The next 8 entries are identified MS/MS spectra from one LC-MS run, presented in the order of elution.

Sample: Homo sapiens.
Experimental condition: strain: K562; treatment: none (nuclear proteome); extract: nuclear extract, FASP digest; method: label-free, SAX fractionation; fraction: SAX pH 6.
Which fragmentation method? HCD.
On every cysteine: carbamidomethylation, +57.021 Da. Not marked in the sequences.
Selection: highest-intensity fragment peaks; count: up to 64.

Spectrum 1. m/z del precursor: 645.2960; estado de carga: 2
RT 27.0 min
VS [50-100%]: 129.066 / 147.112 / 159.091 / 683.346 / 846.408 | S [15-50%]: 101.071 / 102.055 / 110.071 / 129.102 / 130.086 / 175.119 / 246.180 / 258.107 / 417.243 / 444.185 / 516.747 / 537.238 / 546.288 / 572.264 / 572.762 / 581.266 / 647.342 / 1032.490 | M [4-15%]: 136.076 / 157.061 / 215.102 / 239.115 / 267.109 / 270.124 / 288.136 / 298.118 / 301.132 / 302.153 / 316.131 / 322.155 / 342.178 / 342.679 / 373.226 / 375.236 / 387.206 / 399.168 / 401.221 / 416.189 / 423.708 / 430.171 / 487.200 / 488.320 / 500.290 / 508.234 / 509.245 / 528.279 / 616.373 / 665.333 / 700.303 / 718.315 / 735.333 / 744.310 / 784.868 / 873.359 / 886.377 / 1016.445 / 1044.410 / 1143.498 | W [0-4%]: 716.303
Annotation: 101.071 [a2], 102.055 [imm(E)], 110.071 [imm(H)], 129.066 [b2], 129.102 [y1-18], 130.086 [y1-17], 136.076 [imm(Y)], 147.112 [y1], 159.091 [imm(W)], 239.115 [internal HE-28], 246.180 [y2], 258.107 [b3], 267.109 [internal HE], 288.136 [internal EW-28], 298.118 [internal EW-18], 316.131 [internal EW], 342.178 [y6^2], 416.189 [a4], 417.243 [y4], 423.708 [y7^2], 430.171 [internal YHE], 444.185 [b4], 508.234 [y8-17^2], 516.747 [y8^2], 528.279 [y5-18], 546.288 [y5], 572.264 [y9-18^2], 572.762 [y9-17^2], 581.266 [y9^2], 665.333 [y6-18], 683.346 [y6], 744.310 [b6], 846.408 [y7], 873.359 [b7], 1032.490 [y8], 1044.410 [b9], 1143.498 [b10]
Top candidate: GAEWYHEGNVK
Confidence in the match: secure
Calculated mass: 1288.5836 Da
Taxon: Homo sapiens

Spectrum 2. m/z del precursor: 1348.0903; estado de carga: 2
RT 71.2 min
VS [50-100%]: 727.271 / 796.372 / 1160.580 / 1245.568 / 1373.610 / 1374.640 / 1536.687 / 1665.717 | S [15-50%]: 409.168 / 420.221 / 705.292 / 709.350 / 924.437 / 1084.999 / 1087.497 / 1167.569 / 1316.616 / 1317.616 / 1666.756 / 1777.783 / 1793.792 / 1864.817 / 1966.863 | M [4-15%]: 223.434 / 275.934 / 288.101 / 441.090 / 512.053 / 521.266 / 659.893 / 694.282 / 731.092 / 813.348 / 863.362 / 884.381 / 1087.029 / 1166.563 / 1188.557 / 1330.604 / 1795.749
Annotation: 409.168 [internal YGTS], 420.221 [y4], 521.266 [y5], 709.350 [y7], 796.372 [y8], 813.348 [b8-18], 884.381 [b9-18], 924.437 [y10], 1087.497 [y11], 1188.557 [y12], 1245.568 [y13], 1316.616 [y14], 1317.616 [y14 isotope], 1373.610 [y15], 1536.687 [y16], 1665.717 [y17], 1793.792 [y18], 1864.817 [y19]
Top candidate: AYGTSSYTAQEYGAGTYGASSTTSTGR
Confidence in the match: secure
Calculated mass: 2694.1681 Da
Taxon: Homo sapiens

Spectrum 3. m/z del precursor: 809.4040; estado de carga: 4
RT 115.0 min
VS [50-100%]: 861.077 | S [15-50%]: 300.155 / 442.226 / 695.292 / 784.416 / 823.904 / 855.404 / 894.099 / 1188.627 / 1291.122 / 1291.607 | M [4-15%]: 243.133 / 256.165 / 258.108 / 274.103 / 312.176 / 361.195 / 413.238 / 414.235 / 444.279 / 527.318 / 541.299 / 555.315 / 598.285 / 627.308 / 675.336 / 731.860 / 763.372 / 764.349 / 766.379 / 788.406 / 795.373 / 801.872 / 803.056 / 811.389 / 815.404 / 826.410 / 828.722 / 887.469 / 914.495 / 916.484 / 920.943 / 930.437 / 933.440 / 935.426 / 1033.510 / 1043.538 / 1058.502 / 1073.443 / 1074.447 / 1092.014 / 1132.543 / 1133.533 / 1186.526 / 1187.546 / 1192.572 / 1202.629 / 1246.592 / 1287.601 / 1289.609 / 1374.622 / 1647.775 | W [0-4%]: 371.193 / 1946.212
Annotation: 243.133 [internal EI], 256.165 [b3], 258.108 [internal QE], 300.155 [internal LGE], 312.176 [y2], 371.193 [internal ALGE], 413.238 [internal LGEI], 414.235 [a5], 442.226 [b5], 527.318 [a6], 555.315 [b6], 598.285 [y9^2], 731.860 [y12^2], 766.379 [y13-18^2], 815.404 [y6], 823.904 [y14^2], 828.722 [y22^3], 861.077 [y23^3], 894.099 [y24^3], 920.943 [y16^2], 930.437 [y7], 1058.502 [y8], 1092.014 [y19^2], 1291.122 [y23^2]
Top candidate: AALGEIVPTAEDQVGHPSPAVHQDFVQEHR
Confidence in the match: probable
Calculated mass: 3233.5854 Da
Taxon: Homo sapiens
Probably co-isolated: SEGLWEIENNPTVK (2+, m/z 808.40): 274.103 [b3], 444.279 [y4], 914.495 [y8], 1043.538 [y9]

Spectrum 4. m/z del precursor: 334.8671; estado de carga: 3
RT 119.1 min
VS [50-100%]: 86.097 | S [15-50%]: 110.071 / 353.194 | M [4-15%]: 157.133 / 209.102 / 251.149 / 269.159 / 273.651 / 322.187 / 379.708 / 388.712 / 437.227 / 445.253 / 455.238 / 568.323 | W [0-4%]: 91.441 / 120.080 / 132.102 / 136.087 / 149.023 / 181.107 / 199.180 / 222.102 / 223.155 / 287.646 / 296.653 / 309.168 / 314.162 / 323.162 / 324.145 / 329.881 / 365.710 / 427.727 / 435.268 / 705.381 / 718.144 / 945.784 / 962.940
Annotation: 86.097 [imm(L/I)], 110.071 [imm(H)], 132.102 [y1], 181.107 [internal AH-28], 199.180 [a2], 209.102 [internal AH], 251.149 [y2-18], 269.159 [y2], 322.187 [internal LAH], 324.145 [internal WH], 353.194 [y5^2], 388.712 [y6^2], 435.268 [b4], 437.227 [y3-18], 445.253 [y7^2], 455.238 [y3], 568.323 [y4], 705.381 [y5]
Top candidate: ILAHLWHL
Confidence in the match: secure
Calculated mass: 1001.5811 Da
Taxon: Homo sapiens

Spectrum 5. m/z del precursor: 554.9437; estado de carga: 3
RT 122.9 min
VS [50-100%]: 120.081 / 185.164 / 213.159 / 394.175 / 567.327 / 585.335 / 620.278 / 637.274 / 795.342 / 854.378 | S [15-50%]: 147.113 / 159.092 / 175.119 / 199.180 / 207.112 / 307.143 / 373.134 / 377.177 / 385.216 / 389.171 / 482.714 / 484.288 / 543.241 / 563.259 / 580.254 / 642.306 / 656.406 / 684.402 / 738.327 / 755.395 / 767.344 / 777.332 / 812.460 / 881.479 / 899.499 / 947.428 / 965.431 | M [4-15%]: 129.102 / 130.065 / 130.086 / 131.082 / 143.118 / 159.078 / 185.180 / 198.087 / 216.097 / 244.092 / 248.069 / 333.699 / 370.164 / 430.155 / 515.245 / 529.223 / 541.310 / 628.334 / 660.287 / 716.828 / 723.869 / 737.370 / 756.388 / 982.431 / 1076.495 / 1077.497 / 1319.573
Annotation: 129.102 [y1-18], 130.086 [y1-17], 131.082 [internal GT-28], 147.113 [y1], 159.078 [internal GT], 159.092 [imm(W)], 185.164 [a2], 198.087 [internal GTG-18], 213.159 [b2], 216.097 [internal GTG], 244.092 [internal N(+0.98)GA], 248.069 [internal SC], 307.143 [y2], 373.134 [internal N(+0.98)GAE], 389.171 [y7-18^2], 394.175 [y3], 580.254 [y4], 637.274 [y5], 660.287 [y13-18^2], 716.828 [y14-18^2], 738.327 [y6], 755.395 [b8], 777.332 [y7-18], 795.342 [y7], 1319.573 [y13-18]
Top candidate: VLIN(+0.98)GAEGIGTGWSCK
Confidence in the match: secure
Calculated mass: 1661.8083 Da
Taxon: Homo sapiens

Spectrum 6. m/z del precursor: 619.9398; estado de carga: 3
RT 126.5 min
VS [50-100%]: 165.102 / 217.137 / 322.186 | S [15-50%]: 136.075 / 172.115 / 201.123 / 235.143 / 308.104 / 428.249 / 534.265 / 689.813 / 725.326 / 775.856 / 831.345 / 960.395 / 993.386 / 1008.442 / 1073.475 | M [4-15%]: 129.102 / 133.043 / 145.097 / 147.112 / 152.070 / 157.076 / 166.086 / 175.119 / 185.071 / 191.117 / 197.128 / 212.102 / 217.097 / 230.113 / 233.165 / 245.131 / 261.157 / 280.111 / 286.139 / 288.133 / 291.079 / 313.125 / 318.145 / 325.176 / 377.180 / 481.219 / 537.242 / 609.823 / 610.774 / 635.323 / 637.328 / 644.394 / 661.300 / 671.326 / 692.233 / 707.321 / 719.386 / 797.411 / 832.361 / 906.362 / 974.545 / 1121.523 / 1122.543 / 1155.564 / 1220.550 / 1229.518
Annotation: 133.043 [imm(C(cam))], 175.119 [y1], 212.102 [internal TAG-18], 230.113 [internal TAG], 280.111 [a2], 308.104 [b2], 322.186 [y2], 377.180 [internal AGTF], 534.265 [y4], 537.242 [y8^2], 610.774 [y9^2], 661.300 [y10^2], 671.326 [y5], 689.813 [y11^2], 725.326 [y12^2], 775.856 [y13^2], 831.345 [y6], 960.395 [y7], 1073.475 [y8], 1220.550 [y9]
Top candidate: FCTAGTFLECHPDFR
Confidence in the match: secure
Calculated mass: 1856.7974 Da
Taxon: Homo sapiens

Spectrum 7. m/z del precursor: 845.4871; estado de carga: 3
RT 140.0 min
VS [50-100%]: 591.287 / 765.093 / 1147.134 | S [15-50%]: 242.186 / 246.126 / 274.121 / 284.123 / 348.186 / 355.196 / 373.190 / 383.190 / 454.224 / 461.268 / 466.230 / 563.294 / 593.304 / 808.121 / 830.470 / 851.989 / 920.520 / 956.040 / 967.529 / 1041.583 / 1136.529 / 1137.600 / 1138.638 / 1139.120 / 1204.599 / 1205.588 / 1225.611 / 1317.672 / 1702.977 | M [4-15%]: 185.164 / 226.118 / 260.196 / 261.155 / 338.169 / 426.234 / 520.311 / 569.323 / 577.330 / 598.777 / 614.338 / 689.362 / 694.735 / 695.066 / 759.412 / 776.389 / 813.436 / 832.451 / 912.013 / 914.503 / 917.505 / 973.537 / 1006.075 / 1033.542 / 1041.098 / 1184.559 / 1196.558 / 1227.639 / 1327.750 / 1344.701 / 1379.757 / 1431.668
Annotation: 242.186 [b2], 261.155 [y2], 284.123 [internal PDA], 348.186 [y3], 383.190 [internal PDAV], 461.268 [y4], 569.323 [y10^2], 591.287 [internal PDAVAH], 765.093 [y21^3], 813.436 [y7-17], 830.470 [y7], 851.989 [y15^2], 912.013 [y16-17^2], 920.520 [y16^2], 956.040 [y17^2], 967.529 [y8], 1041.098 [y19^2], 1147.134 [y21^2], 1379.757 [y12], 1702.977 [y15]
Top candidate: IKPDAVAHPLILEAVHQQILSNK
Confidence in the match: secure
Calculated mass: 2533.4380 Da
Taxon: Homo sapiens

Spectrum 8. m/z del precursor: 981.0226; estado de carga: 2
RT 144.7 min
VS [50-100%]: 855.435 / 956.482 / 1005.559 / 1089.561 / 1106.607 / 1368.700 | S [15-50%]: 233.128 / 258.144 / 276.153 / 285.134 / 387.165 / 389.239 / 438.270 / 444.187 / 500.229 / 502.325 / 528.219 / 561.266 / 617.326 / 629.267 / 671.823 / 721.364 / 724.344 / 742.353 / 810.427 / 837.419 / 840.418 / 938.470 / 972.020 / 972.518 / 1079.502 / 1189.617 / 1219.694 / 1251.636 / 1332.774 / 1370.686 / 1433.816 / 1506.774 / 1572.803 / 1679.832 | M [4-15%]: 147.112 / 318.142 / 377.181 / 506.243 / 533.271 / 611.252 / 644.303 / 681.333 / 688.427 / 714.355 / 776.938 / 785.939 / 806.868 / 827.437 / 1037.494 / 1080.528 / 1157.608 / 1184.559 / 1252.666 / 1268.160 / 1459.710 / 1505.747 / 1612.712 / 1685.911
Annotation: 147.112 [y1], 258.144 [y2-18], 276.153 [y2], 318.142 [internal PGY], 389.239 [y3], 502.325 [y4], 528.219 [b5], 611.252 [b6-18], 617.326 [internal PGYSVI], 629.267 [b6], 671.823 [b13-18^2], 688.427 [y6], 714.355 [a7], 721.364 [b14-18^2], 724.344 [b7-18], 742.353 [b7], 776.938 [y14-18^2], 785.939 [y14^2], 827.437 [a8], 837.419 [b8-18], 855.435 [b8], 938.470 [b9-18], 956.482 [b9], 972.020 [prec-18^2], 972.518 [prec-17^2], 1005.559 [y9], 1106.607 [y10], 1219.694 [y11], 1332.774 [y12], 1433.816 [y13], 1459.710 [b14], 1572.803 [b15]
Top candidate: FAGDHTLLTPGYSVIIEK
Confidence in the match: secure
Calculated mass: 1960.0306 Da
Taxon: Homo sapiens